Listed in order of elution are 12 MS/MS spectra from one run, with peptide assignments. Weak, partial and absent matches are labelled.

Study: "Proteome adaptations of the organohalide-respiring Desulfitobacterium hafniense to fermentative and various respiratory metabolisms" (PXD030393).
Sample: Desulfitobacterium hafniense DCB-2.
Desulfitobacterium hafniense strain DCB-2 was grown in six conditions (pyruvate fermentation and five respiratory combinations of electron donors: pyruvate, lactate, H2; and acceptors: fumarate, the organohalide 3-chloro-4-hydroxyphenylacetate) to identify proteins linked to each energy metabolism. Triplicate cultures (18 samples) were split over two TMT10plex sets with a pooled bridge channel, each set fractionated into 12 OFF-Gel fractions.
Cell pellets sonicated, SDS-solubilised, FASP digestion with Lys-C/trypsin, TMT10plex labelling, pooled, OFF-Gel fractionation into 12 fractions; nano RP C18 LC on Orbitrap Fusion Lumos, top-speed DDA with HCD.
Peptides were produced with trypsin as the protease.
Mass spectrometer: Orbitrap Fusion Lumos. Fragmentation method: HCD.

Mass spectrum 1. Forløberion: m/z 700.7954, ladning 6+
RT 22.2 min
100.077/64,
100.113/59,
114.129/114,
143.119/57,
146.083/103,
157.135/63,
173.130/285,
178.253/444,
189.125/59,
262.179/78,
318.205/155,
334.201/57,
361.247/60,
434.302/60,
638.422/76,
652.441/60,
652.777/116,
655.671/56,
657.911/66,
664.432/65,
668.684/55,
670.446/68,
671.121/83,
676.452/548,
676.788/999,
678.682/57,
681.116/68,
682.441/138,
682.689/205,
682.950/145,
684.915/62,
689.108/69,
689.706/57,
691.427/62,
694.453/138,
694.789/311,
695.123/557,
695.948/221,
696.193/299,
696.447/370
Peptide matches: unidentified

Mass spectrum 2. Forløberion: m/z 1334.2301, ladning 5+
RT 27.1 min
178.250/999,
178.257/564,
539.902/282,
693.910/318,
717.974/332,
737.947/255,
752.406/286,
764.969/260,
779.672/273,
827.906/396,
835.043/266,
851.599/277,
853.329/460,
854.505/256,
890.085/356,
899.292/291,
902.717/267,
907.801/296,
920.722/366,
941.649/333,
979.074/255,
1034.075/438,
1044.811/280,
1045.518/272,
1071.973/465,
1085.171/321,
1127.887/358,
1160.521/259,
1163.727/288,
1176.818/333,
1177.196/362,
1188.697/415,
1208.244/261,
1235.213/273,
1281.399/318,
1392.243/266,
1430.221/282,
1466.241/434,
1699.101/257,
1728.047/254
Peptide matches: unidentified

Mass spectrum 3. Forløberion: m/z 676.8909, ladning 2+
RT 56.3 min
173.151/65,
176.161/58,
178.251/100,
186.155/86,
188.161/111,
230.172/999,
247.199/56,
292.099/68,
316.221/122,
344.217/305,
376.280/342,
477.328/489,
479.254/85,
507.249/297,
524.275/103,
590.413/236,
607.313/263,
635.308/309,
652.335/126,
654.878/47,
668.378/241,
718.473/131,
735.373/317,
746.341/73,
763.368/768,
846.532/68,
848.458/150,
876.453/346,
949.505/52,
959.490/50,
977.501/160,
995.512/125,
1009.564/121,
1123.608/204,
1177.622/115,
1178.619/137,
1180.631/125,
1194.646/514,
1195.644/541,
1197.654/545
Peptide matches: no confident match

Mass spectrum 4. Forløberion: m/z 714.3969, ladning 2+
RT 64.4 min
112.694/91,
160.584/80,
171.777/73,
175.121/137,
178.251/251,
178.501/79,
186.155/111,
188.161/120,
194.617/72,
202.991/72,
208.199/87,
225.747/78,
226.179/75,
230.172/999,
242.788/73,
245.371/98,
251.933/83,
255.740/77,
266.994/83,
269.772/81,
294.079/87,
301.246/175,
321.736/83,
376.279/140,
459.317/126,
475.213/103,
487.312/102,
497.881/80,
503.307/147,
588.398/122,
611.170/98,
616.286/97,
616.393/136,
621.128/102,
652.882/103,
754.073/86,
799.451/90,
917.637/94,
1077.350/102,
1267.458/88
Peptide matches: unassigned

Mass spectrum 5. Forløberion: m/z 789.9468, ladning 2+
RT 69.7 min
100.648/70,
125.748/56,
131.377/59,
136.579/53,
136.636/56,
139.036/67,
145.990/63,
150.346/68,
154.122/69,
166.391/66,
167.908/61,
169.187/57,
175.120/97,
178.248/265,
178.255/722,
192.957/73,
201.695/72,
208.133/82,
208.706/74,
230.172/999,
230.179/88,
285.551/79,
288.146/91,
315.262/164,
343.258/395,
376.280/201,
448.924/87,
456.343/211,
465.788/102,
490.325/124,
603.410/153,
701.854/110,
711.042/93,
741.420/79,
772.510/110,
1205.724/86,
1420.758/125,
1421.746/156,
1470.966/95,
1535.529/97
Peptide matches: unidentified

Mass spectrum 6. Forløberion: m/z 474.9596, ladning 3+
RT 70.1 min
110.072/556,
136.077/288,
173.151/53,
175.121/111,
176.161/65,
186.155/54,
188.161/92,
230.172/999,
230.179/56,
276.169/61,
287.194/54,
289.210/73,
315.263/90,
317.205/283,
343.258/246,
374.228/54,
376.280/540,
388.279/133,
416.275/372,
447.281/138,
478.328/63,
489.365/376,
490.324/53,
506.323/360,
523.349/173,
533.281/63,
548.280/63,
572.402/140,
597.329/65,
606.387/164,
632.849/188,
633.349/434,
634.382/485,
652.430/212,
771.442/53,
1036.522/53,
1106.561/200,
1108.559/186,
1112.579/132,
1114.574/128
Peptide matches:
1) [+229.1629]-LYQHYIK[+229.1629] 90%
Cleavages seen: 6 of 6
Assigned peaks:
y1 +K[+229.1629]	376.280
y2 +I	489.365
y3 +Y	652.430
b1 +[+229.1629]-L	343.258
b2 +Y	506.323
b3 +Q	634.382
b4 +H	771.442
a1	315.263
a2	478.328
a3	606.387
H immonium	110.072
Y immonium	136.077
cleaved tag	230.172

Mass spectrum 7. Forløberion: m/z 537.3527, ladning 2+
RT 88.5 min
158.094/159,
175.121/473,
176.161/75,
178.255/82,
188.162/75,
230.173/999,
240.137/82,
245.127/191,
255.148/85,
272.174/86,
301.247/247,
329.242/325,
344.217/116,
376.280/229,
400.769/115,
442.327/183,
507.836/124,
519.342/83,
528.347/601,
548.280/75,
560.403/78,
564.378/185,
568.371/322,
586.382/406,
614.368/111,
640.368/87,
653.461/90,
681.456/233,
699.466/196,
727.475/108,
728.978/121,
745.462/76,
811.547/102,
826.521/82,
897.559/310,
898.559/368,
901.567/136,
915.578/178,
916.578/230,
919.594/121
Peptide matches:
1) [+229.1629]-VGTVIISR 65%
Assigned peaks:
y1 +R	175.121
y7	745.462
b1 +[+229.1629]-V	329.242
b4 +GTV	586.382
b5 +I	699.466
y1-NH3	158.094
y2-NH3	245.127
b4-H2O	568.371
b5-H2O	681.456
a1	301.247
precursor-H2O(2+)	528.347
cleaved tag	230.173

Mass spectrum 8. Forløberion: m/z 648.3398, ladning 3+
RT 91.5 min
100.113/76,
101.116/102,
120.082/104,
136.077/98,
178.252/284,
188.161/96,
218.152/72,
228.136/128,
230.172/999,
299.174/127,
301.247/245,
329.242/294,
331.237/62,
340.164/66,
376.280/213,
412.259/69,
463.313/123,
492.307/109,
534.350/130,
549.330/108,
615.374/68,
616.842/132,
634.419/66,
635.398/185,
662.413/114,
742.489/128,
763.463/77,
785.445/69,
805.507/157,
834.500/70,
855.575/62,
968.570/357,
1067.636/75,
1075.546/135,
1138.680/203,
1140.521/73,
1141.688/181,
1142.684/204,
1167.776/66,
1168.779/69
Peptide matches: not identified

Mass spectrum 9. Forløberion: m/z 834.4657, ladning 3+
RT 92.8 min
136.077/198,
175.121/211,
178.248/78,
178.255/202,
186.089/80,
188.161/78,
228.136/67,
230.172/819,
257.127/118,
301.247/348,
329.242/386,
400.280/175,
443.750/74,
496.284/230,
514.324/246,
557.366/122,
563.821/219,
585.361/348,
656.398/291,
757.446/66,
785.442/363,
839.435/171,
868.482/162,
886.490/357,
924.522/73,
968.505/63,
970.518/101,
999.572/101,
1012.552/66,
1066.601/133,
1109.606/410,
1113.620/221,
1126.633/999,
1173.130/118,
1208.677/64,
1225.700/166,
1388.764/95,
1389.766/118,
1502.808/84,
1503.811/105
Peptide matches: unknown

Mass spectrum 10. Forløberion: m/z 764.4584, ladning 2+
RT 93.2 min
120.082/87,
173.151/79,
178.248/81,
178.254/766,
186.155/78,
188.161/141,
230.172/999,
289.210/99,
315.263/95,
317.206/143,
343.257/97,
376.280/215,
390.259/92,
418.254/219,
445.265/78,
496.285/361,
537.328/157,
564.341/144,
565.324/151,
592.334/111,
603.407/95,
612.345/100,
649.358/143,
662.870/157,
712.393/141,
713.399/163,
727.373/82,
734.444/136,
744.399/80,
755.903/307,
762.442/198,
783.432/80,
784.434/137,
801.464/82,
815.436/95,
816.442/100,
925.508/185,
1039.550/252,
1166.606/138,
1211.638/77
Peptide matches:
1) [+229.1629]-GTGFGLYNIK[+229.1629] 95%
Cleavages seen: 7 of 9
Assigned peaks:
y1 +K[+229.1629]	376.280
y3 +NI	603.407
b3 +[+229.1629]-GTG	445.265
b4 +F	592.334
b5 +G	649.358
b6 +L	762.442
b7 +Y	925.508
b8 +N	1039.550
a4	564.341
a6	734.444
F immonium	120.082
cleaved tag	230.172

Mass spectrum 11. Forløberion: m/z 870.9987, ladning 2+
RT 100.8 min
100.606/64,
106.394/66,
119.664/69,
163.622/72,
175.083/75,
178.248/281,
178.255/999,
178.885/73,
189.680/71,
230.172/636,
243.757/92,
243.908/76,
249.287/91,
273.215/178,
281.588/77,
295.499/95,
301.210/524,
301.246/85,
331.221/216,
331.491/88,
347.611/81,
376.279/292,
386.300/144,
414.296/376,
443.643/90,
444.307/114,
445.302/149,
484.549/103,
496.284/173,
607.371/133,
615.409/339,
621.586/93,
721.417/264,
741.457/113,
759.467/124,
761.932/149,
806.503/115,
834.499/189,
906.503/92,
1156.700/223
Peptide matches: unassigned

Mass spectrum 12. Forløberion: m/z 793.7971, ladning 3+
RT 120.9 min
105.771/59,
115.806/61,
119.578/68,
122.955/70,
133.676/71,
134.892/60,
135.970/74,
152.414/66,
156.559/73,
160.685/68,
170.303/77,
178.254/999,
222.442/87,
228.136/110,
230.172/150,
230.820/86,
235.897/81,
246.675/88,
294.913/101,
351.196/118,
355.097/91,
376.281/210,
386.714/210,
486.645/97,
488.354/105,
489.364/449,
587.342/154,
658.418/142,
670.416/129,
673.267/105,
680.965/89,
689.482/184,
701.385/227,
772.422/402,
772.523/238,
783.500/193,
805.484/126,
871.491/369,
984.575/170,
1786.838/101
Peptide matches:
1) [+229.1629]-AASQNAVLNANFLM[+15.9949]SILK[+229.1629] 90%
Cleavages seen: 8 of 17
Assigned peaks:
y1 +K[+229.1629]	376.281
y2 +L	489.364
y4 +SI	689.482
b4	587.342
b5 +N	701.385
b6 +A	772.422
b7 +V	871.491
b8 +L	984.575
y5-CH4SO	772.523
cleaved tag	230.172